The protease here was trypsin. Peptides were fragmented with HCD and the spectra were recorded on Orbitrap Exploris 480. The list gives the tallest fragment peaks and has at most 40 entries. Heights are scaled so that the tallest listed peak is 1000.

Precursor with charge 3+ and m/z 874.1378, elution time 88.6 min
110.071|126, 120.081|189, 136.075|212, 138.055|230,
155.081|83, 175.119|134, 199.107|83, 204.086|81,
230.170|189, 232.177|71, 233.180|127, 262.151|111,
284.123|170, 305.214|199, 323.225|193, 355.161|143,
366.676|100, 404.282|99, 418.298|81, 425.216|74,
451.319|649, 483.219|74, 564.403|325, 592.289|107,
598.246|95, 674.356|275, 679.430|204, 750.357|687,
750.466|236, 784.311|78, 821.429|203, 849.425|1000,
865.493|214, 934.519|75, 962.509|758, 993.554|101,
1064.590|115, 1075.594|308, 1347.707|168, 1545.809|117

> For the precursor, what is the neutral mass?
The value is 2619.392 Da, the product of (m/z − 1.00728) and 3.

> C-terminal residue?
Lysine, i.e. K.

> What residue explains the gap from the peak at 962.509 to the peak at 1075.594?
With a residue mass of 113.084, leucine or isoleucine (L/I) matches the gap of 113.085.

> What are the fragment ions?
internal PG (155.081), internal PT (199.107), internal PGE (284.123), tag ion (305.214), internal PGEA (355.161), y1 (451.319), internal PGEAQ (483.219), y2 (564.403), b3 (592.289), internal PGEAQD (598.246), y10^2 (674.356), y3 (679.430), b5 (750.357), y4 (750.466), y13-NH3^2 (821.429), b6 (849.425), y5 (865.493), a7 (934.519), b7 (962.509), y6 (993.554), y7 (1064.590), b8 (1075.594), y10 (1347.707), y12 (1545.809)

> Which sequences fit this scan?
(+304.21)-GDDTGVLLPTPGEAQDADLK(+304.21) - 99%

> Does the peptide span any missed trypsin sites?
None.